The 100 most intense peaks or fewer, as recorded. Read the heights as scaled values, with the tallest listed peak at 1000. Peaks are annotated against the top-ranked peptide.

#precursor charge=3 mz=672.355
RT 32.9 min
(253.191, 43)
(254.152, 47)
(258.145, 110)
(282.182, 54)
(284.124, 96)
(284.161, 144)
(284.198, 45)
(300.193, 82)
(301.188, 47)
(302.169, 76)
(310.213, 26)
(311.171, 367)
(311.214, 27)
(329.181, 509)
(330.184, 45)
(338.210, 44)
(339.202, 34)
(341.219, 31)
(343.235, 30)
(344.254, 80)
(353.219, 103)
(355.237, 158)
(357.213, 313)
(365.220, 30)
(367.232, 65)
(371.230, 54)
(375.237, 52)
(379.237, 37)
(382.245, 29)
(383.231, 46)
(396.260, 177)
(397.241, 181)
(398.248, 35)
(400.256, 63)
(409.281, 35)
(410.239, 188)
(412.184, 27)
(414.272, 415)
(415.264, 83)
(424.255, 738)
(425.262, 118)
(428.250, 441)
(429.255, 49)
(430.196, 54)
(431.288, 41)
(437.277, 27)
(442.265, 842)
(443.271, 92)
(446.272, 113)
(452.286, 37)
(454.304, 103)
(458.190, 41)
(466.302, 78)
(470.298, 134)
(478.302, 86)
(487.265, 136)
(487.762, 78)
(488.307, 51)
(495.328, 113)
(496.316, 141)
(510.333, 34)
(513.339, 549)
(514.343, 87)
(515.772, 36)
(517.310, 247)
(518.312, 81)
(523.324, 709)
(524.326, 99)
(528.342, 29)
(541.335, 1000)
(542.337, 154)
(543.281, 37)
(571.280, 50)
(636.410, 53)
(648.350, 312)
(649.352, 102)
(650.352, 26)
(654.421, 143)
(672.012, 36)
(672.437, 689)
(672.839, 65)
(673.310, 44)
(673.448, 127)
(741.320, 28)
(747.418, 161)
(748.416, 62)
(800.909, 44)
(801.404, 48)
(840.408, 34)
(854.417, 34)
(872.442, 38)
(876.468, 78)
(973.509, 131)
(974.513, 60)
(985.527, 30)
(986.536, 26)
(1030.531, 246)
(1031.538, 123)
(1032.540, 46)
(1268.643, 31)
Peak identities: 375.24 is y3 +TVR, 446.27 is y4 +A, 517.31 is y5 +A, 648.35 is y6 +M, 747.42 is y7 +V, 876.47 is y8 +E, 973.51 is y9 +P, 487.27 is y9 2+, 1030.53 is y10 +G, 515.77 is y10 2+, 800.91 is y16 2+, 302.17 is b3 +TVT, 415.26 is b4 +I, 528.34 is b5 +I, 872.44 is b9, 985.53 is b10 +I, 1268.64 is b13 +GPE, 284.16 is b3-H2O, 397.24 is b4-H2O, 510.33 is b5-H2O, 854.42 is b9-H2O, 398.25 is b4-H2O M+1, 487.76 is y9 2+ M+1, 518.31 is y5 M+1, 649.35 is y6 M+1, 650.35 is y6 M+2, 748.42 is y7 M+1, 801.40 is y16 2+ M+1, 974.51 is y9 M+1, 986.54 is b10 M+1, 1031.54 is y10 M+1, 1032.54 is y10 M+2
ID: TVTIIN[+0.9840]GDGIGPEVMAATVR (0.95)
Cleavages seen: 12 of 19
From protein: Isocitrate dehydrogenase, NAD-dependent (MXAN_6337, Q1CYR1)
Location: 6-25
Organism: Myxococcus xanthus
Observed mass: 2014.043 Da

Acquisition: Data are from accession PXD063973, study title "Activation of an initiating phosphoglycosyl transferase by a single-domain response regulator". Biological source: Myxococcus xanthus DK 1622. Sample conditions: strain: DK1622 background; material: cells. Enzyme used for proteolysis: trypsin. Spectra from Orbitrap Exploris 480, fragmentation method HCD.